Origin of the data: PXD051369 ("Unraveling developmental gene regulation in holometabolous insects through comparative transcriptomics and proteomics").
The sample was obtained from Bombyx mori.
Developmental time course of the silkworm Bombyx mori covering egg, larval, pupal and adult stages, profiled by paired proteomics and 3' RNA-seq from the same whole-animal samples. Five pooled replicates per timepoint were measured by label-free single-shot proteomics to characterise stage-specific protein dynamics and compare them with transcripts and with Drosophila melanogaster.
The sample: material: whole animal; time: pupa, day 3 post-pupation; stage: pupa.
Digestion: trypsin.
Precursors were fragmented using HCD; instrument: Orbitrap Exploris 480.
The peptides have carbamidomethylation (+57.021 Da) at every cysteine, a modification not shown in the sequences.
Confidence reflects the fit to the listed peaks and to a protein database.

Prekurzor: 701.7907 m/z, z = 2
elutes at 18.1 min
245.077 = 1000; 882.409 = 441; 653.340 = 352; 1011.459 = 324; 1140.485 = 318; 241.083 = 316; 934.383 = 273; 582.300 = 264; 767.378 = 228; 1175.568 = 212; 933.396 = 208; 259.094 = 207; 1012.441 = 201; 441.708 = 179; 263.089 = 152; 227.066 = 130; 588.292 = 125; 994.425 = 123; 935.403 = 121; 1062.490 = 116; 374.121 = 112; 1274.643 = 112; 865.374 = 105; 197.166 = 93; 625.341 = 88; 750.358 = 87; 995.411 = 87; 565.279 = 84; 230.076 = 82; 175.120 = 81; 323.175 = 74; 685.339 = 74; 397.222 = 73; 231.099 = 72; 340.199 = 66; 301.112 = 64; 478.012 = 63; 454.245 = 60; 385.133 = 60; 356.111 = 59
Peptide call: [+26.0157]-KGQGGGAANDEEED
Match probability: 0.80
Could also be: none in contention
Observed mass: 1401.567 Da
Fragment matches:
263.089  y2
340.199  b3
397.222  b4
454.245  b5
582.300  b7
653.340  b8
767.378  b9
882.409  b10
441.708  b10²⁺
1011.459  b11
1140.485  b12
245.077  y2-H2O
374.121  y3-H2O
323.175  b3-NH3
565.279  b7-NH3
750.358  b9-NH3
865.374  b10-NH3
994.425  b11-NH3
625.341  a8
230.076  internal ND
231.099  internal EE-CO
241.083  internal EE-H2O
259.094  internal EE